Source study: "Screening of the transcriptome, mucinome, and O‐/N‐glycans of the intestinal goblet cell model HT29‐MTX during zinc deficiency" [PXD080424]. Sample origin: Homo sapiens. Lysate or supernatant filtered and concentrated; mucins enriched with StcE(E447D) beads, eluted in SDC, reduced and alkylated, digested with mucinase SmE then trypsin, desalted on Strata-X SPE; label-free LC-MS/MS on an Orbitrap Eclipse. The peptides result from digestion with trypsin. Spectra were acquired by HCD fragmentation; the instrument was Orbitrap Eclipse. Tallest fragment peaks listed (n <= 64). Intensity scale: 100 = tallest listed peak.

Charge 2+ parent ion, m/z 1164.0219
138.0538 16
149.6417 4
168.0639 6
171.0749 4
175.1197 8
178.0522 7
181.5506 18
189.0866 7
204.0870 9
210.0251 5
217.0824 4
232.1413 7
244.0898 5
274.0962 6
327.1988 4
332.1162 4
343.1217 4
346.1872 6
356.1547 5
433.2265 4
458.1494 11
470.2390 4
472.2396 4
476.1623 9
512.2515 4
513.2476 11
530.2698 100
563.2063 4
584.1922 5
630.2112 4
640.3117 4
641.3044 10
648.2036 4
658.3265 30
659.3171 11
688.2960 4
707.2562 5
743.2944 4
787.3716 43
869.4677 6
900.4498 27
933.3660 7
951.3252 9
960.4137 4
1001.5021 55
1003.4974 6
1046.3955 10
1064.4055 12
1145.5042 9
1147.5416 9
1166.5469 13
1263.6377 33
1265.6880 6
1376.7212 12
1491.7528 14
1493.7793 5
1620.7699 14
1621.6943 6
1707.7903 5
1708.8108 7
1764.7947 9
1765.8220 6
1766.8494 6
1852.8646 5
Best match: STDGDSGSEDLVYTIEQPSNGR - very high, 99%
Mods: none
Monoisotopic mass: 2326.0197 Da
Precursor error: +4.1 ppm
Explained intensity: 68%
Bonds covered: 14 of 21
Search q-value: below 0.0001
Protein: Chondroitin sulfate proteoglycan 4 (CSPG4, Q6UVK1)
Protein positions: 1499-1520
Taxon: Homo sapiens
Measured neutral mass: 2326.029 Da
Peak identities: 175.1197 = y1+, 232.1413 = y2+, 346.1872 = y3+, 530.2698 = y5+, 658.3265 = y6+, 787.3716 = y7+, 900.4498 = y8+, 1001.5021 = y9+, 1263.6377 = y11+, 1376.7212 = y12+, 1491.7528 = y13+, 1620.7699 = y14+, 189.0866 = b2+, 476.1623 = b5+, 707.2562 = b8+, 951.3252 = b10+, 1064.4055 = b11+, 512.2515 = y5-H2O+, 513.2476 = y5-NH3+, 640.3117 = y6-H2O+, 641.3044 = y6-NH3+, 1147.5416 = y10-NH3+, 171.0749 = b2-H2O+, 343.1217 = b4-H2O+, 458.1494 = b5-H2O+, 1046.3955 = b11-H2O+, 217.0824 = internal-TD, 356.1547 = internal-PSNG, 472.2396 = internal-TIEQ